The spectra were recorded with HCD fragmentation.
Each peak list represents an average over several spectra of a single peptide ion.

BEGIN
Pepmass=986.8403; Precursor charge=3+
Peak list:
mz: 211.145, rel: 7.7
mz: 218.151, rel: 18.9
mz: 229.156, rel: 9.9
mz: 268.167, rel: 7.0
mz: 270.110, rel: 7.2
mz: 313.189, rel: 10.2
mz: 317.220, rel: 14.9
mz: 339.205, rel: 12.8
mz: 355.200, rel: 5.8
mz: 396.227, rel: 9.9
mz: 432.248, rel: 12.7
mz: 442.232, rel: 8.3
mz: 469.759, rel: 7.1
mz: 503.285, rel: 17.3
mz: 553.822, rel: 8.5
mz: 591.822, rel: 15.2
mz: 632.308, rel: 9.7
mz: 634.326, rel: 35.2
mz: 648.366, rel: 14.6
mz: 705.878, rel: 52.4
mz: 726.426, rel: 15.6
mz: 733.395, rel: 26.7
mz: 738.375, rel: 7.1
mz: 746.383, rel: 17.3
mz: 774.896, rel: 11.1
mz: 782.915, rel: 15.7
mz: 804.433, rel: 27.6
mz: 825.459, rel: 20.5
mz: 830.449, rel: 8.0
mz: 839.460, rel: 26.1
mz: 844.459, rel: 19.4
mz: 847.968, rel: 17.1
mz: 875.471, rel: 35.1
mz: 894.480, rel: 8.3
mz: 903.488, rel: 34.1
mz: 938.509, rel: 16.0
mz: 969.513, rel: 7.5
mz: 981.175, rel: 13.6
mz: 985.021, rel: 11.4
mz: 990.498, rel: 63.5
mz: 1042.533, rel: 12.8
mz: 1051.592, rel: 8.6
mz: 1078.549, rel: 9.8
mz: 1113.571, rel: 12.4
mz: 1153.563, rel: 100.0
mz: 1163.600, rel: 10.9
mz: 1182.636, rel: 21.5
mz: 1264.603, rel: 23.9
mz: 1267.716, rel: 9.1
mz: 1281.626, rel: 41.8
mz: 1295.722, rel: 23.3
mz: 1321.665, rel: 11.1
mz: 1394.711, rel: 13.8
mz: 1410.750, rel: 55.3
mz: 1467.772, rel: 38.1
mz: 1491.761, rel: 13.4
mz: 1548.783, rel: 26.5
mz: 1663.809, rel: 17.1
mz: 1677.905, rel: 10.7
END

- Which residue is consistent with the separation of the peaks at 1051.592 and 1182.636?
  Subtraction gives 131.044, which matches the residue mass of methionine (M) (131.040).

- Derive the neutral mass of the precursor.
  Taking the proton mass 1.00728 off the m/z and then multiplying by 3 gives 2957.499 Da.

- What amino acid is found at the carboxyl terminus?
  Lysine, K.

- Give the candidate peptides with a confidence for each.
  LAQEKRPDLMIDGPLQYDAAVMADVAK, probability 99%

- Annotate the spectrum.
  211.145 internal PL; 218.151 y2; 268.167 internal GPL; 270.110 internal DGP; 313.189 b3; 317.220 y3; 339.205 internal PLQ; 396.227 internal GPLQ; 432.248 y4; 442.232 b4; 469.759 b8^2; 503.285 y5; 591.822 b10^2; 632.308 y12-18^2; 634.326 y6; 648.366 b11^2; 705.878 b12^2; 726.426 b6; 733.395 y7; 746.383 y14^2; 774.896 y15^2; 782.915 b14^2; 804.433 y8; 830.449 b15-18^2; 839.460 b15^2; 875.471 y9; 894.480 b16-18^2; 903.488 b16^2; 938.509 b8; 981.175 parent-17^3; 985.021 b17^2; 990.498 y10; 1042.533 b18^2; 1051.592 b9; 1113.571 b20^2; 1153.563 y11; 1182.636 b10; 1264.603 y12-17; 1267.716 a11; 1281.626 y12; 1295.722 b11; 1321.665 b24^2; 1394.711 y13; 1410.750 b12; 1467.772 b13; 1491.761 y14; 1548.783 y15; 1663.809 y16; 1677.905 b15

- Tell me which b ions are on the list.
  b3, b4, b6, b8, b9, b10, b11, b12, b13, b14, b15, b16, b17, b18, b20 and b24.

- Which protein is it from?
  Phosphate acetyltransferase (pta, P0A9M8), residues 611 to 637.

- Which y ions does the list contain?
  y2, y3, y4, y5, y6, y7, y8, y9, y10, y11, y12, y13, y14, y15 and y16.